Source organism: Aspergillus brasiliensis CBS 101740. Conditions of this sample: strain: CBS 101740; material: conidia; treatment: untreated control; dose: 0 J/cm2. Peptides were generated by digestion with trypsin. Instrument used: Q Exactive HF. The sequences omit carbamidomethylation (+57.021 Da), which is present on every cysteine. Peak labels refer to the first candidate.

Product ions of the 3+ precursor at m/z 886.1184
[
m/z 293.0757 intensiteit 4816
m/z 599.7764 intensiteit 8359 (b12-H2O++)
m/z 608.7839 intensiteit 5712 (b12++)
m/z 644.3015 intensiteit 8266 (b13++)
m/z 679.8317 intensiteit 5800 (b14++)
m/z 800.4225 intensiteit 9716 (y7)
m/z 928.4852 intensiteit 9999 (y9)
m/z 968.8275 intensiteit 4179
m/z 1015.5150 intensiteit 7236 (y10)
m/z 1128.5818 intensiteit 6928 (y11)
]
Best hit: RVM[Oxidation]DGSEPGATVAAAVLSGAPTDLQAR
Chance of being right: 90%
Other candidates: -
Modifications: oxidation on M3
Elemental formula: C110H186N34O40S
Theoretical neutral mass: 2655.3286 Da
Error: +1.8 ppm
Share of listed intensity explained: 87%
Backbone bonds with an ion: 7 of 26
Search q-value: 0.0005
Source protein: NADH dehydrogenase [ubiquinone] iron-sulfur protein 4, mitochondrial (ASPBRDRAFT_142703, A0A1L9V2U0)
Protein's organism: Aspergillus brasiliensis
Neutral mass: 2655.333 Da
Stretches of unproven order: R1-V12, A15-V16, G19-A20, P21-R27